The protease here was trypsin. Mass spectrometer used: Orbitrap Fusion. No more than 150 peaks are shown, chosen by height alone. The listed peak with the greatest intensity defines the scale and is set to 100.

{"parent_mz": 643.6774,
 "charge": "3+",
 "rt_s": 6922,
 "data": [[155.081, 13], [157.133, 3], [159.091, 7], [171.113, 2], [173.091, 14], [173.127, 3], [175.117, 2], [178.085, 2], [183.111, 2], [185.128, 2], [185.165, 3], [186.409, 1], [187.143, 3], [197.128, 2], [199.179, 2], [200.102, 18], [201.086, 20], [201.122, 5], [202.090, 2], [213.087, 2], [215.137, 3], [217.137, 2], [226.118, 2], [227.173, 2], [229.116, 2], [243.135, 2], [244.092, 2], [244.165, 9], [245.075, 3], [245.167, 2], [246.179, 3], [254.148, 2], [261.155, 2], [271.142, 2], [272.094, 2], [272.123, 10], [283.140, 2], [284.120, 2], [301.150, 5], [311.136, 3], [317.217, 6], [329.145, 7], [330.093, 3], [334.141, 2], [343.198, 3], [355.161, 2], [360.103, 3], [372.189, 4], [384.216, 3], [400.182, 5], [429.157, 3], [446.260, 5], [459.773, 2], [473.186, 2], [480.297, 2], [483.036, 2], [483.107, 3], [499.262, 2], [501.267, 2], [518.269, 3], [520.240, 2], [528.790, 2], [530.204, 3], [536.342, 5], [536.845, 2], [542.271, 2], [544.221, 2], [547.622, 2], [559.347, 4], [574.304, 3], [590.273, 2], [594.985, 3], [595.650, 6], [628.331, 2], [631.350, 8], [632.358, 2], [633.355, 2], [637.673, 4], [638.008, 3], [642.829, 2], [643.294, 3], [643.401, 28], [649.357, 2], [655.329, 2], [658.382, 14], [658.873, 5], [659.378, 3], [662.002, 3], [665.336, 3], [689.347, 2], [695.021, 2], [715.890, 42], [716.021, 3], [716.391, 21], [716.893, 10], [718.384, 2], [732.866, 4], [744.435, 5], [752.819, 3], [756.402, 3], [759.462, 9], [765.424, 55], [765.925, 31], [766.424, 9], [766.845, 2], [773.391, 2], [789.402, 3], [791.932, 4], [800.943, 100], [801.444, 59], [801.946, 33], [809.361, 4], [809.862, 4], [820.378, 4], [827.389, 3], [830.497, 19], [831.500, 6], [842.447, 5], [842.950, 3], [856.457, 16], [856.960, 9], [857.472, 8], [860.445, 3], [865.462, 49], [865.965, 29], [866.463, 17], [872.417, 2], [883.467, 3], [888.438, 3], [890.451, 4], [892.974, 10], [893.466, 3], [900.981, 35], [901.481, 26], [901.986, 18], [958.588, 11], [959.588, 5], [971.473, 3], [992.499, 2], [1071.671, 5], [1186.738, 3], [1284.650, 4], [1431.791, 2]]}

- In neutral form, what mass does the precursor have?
  Neutral mass = 3 × (m/z − 1.00728) = 1928.010 Da.

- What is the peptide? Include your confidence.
  GAAEAVDEDLKATVLEAVK (prob. 0.99)

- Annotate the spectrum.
  155.081	int AT-H2O
171.113	int AV
173.091	int AT
173.127	int TV-CO
183.111	int TV-H2O
200.102	b_3
201.086	int AE
201.122	int TV
202.090	int AE+i
215.137	int LE-CO
229.116	int DL
243.135	int LE
245.075	int DE
246.179	y_2
272.123	int AAE
301.150	a_4
311.136	b_4-H2O
317.217	y_3
329.145	b_4
360.103	int DED
372.189	a_5
400.182	b_5
446.260	y_4
473.186	int DEDL
536.342	y_10(2+)
536.845	y_10(2+)+i
559.347	y_5
637.673	precursor-H2O(3+)
638.008	precursor-H2O(3+)+i
658.382	y_12(2+)
715.890	y_13(2+)
716.391	y_13(2+)+i
716.893	y_13(2+)+2i
759.462	y_7
765.424	y_14(2+)
765.925	y_14(2+)+i
766.424	y_14(2+)+2i
791.932	y_15-H2O(2+)
800.943	y_15(2+)
801.444	y_15(2+)+i
801.946	y_15(2+)+2i
830.497	y_8
831.500	y_8+i
856.457	y_16-H2O(2+)
856.960	y_16-H2O(2+)+i
865.462	y_16(2+)
865.965	y_16(2+)+i
866.463	y_16(2+)+2i
900.981	y_17(2+)
901.481	y_17(2+)+i
901.986	y_17(2+)+2i
958.588	y_9
959.588	y_9+i
1071.671	y_10

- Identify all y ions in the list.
  y2, y3, y4, y5, y7, y8, y9, y10, y12, y13, y14, y15, y16 and y17.

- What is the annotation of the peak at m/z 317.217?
  The m/z 317.217 peak is y_3, meaning the last 3 residues (AVK), charge 1+.